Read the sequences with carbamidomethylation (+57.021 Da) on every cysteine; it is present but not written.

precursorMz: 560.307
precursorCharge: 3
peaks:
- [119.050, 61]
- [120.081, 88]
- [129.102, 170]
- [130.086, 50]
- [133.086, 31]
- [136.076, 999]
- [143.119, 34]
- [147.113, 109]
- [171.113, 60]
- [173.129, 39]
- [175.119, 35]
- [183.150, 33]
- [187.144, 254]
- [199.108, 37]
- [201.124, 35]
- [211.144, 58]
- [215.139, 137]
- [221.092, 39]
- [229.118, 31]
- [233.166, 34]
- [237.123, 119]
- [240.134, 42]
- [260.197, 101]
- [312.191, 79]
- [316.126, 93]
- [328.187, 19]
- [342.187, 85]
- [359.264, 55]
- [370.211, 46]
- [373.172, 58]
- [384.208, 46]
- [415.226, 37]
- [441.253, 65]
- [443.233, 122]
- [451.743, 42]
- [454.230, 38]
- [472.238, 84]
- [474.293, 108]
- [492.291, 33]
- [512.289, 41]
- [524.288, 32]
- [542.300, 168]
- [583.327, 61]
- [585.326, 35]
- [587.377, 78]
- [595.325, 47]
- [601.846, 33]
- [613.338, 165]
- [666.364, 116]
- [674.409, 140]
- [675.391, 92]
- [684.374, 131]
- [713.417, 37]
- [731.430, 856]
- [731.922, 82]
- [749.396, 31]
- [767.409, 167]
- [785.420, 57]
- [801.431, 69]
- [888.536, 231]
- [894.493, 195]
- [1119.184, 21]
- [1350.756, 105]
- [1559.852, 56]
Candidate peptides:
  TPLMVAATYGSIDVIK	99%
Modifications: none; Monoisotopic mass: 1677.9011 Da; Bond coverage: 14 of 15; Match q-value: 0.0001; Observed mass: 1677.899 Da
Interpreted peaks: [(129.102, "y1-H2O+"), (130.086, "y1-NH3+"), (136.076, "imm(Y)"), (147.113, "y1+"), (171.113, "a2+"), (173.129, "int SI-CO"), (183.150, "int PL-CO"), (199.108, "b2+"), (201.124, "int SI"), (211.144, "int PL"), (221.092, "int YG"), (229.118, "int ID"), (260.197, "y2+"), (312.191, "b3+"), (328.187, "int IDV"), (342.187, "int PLM"), (359.264, "y3+"), (373.172, "int GSID"), (441.253, "int PLMV"), (443.233, "b4+"), (474.293, "y4+"), (512.289, "int PLMVA"), (524.288, "b5-H2O+"), (542.300, "b5+"), (583.327, "int PLMVAA"), (587.377, "y5+"), (595.325, "b6-H2O+"), (613.338, "b6+"), (666.364, "b7-H2O+"), (674.409, "y6+"), (684.374, "b7+"), (713.417, "y7-H2O+"), (731.430, "y7+"), (767.409, "b8-H2O+"), (785.420, "b8+"), (894.493, "y8+"), (1559.852, "y15-H2O+")]

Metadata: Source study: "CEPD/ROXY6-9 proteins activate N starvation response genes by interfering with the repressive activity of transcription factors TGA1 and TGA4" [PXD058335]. The sample is from Arabidopsis thaliana. Conditions of this sample: strain: Col-0; material: root; treatment: biotin 150 µM, 1 h; extract: streptavidin pull-down of biotinylated proteins. enzyme=trypsin. The measurements were made on Q Exactive HF. Where isotope peaks gave a fragment's charge, it was converted to its singly charged m/z.